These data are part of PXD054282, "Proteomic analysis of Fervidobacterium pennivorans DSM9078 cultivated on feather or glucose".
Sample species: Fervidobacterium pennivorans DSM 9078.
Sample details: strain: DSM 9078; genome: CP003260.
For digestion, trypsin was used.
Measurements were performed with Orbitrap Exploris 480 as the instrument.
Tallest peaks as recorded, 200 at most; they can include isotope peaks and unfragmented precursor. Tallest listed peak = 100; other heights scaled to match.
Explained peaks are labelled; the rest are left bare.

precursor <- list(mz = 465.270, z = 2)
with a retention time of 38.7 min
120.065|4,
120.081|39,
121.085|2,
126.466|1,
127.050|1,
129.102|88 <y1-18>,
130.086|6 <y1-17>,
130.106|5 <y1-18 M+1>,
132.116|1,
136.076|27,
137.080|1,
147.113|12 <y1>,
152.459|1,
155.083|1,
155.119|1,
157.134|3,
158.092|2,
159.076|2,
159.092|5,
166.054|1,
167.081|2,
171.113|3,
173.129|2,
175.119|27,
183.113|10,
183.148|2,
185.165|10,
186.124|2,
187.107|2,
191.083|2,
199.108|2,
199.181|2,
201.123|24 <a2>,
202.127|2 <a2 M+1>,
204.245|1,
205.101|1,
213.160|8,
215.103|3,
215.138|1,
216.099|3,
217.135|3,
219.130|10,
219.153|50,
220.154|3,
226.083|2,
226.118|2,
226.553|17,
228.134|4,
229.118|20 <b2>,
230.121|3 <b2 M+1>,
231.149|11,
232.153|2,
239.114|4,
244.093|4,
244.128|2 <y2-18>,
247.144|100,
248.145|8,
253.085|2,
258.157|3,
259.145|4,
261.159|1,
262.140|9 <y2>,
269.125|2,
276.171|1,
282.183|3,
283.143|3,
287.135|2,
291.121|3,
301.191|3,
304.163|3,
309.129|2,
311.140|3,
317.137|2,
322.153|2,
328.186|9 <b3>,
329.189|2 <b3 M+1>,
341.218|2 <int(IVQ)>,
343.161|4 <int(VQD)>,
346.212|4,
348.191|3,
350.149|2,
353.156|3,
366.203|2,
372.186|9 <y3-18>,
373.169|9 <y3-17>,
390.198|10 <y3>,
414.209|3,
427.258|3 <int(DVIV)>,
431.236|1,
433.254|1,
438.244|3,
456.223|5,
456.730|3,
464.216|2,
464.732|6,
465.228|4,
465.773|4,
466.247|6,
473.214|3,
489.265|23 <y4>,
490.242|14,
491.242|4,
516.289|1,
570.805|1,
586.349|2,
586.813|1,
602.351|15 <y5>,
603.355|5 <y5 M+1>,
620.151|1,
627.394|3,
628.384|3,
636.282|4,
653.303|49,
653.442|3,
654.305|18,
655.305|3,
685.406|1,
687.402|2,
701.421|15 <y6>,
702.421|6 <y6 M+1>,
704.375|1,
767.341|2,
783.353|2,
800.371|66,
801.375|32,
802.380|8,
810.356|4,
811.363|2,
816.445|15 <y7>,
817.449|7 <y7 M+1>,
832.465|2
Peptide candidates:
- LDVIVQDK, 0.99
Formula: C41H72N10O14; Monoisotopic mass: 928.5229 Da; Explained intensity: 30%; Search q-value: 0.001; Species: Fervidobacterium pennivorans; Order not fixed by the main ion series: none